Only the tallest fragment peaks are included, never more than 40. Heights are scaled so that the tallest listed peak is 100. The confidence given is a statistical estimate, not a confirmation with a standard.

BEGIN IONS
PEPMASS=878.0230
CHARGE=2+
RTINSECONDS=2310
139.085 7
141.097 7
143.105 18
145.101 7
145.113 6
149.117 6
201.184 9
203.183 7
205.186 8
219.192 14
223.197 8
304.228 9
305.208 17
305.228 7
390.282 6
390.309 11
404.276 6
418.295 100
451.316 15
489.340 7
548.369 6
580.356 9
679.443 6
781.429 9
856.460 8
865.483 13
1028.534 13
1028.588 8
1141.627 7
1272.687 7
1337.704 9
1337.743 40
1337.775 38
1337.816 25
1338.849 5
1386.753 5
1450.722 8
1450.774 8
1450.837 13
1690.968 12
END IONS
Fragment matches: 451.316 y1 +K[iTRAQ8plex], 580.356 y2 +E, 865.483 y5 +GEV, 1028.534 y6 +Y, 1141.627 y7 +L, 1337.775 y9 +PV, 418.295 b1 +[iTRAQ8plex]-I, 390.309 a1, 305.208 intact tag
Assignment: [iTRAQ8plex]-IPVLYGEVEK[iTRAQ8plex]
Assignment confidence: 99%
Other contenders: none in contention
PTMs: an iTRAQ 8-plex tag on the N-terminus and an iTRAQ 8-plex tag on K10
Mass error: -7.1 ppm
Share of listed intensity explained: 43%
Backbone bonds with an ion: 6 of 9
Taxon: Felis catus
Observed mass: 1754.031 Da
Stretches of unproven order: P2-V3, G6-V8

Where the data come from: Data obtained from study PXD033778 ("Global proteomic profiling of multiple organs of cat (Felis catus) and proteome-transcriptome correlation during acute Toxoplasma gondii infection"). The analysed material came from Felis catus. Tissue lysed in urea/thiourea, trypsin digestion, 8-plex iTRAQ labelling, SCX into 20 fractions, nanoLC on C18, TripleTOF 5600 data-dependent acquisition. The sample: time: 7 days post-infection. Digested with trypsin. Instrument: TripleTOF 5600.